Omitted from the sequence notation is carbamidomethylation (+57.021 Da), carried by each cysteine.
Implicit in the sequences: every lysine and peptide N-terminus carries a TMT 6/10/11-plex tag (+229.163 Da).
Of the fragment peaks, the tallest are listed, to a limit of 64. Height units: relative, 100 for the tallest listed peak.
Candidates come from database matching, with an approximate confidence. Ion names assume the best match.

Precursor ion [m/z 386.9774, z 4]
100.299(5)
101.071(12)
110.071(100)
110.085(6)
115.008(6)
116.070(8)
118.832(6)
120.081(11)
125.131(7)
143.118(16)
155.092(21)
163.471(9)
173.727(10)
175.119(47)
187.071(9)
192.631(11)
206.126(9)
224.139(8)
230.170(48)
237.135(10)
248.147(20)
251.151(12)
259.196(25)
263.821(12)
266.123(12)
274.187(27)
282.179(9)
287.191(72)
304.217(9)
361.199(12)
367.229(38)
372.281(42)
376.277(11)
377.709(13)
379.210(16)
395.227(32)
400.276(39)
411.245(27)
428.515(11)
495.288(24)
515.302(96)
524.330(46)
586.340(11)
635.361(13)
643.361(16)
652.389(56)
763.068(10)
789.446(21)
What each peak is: 175.119 = y1, 274.187 = y2, 411.245 = y3, 206.126 = y3++, 524.330 = y4, 652.389 = y5, 789.446 = y6, 395.227 = y6++, 263.821 = y6+++, 287.191 = b1, 400.276 = b2, 515.302 = b3, 586.340 = b4, 643.361 = b5, 635.361 = y5-NH3, 259.196 = a1, 372.281 = a2, 187.071 = int. DA, 237.135 = int. HV, 251.151 = int. LH, 266.123 = int. HQ, 379.210 = int. LHQ, 101.071 = immonium Q, 110.071 = immonium H, 230.170 = intact tag
Rank 1: GLDAGLHQLHVR
Probability correct: 0.99
Modifications: only the fixed ones
Elemental formula: C65[13C]4H114N21[15N]O18
Calculated monoisotopic mass: 1543.8786 Da
Precursor error: +1.2 ppm
Bond coverage: 11 of 11
Protein: C-type lectin domain-containing protein (CLEC11A, A0ABI8AKB1)
Position in protein: 118-129
Neutral mass: 1543.880 Da
Cleavage: one end was not made by the enzyme

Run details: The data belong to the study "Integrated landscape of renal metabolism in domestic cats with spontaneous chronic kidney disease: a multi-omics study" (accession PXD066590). Species: Felis catus. Tissue bead-beaten in RIPA, spiked with beta-lactoglobulin, reduced, alkylated, acetone precipitated, trypsin/Lys-C digested, TMT 6-plex labelled, pooled, RP and SCX cleaned; nanoLC-MS/MS on Orbitrap Fusion Lumos, three injections per TMT set. Sample details: material: kidney medulla. Proteins were subjected to digestion with trypsin. Instrument = Orbitrap Fusion Lumos.